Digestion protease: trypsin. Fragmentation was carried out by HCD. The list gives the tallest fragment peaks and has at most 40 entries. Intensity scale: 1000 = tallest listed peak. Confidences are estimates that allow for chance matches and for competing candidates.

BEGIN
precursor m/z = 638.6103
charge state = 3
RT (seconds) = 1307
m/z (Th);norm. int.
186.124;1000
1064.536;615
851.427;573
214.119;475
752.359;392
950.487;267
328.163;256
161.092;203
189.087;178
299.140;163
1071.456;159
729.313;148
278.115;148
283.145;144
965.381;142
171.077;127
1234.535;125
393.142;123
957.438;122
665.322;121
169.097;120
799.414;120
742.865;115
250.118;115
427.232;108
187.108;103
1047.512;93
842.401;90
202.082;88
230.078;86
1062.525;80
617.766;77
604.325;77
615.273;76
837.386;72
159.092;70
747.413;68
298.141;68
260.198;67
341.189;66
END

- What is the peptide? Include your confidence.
  STNYDVYNDLNNC(cam)GHK, probability 99%

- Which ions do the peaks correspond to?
  341.189 -> y3 | 615.273 -> y5 | 729.313 -> y6 | 842.401 -> y7 | 957.438 -> y8 | 1071.456 -> y9 | 1234.535 -> y10 | 617.766 -> y10++ | 189.087 -> b2 | 171.077 -> b2-H2O | 161.092 -> a2
Probable second peptide in the scan: NVNVVSNEQFK, charge 2, m/z 639.33; its peaks: 214.119 -> b2 | 328.163 -> b3 | 427.232 -> b4 | 752.359 -> y6 | 851.427 -> y7 | 1064.536 -> y9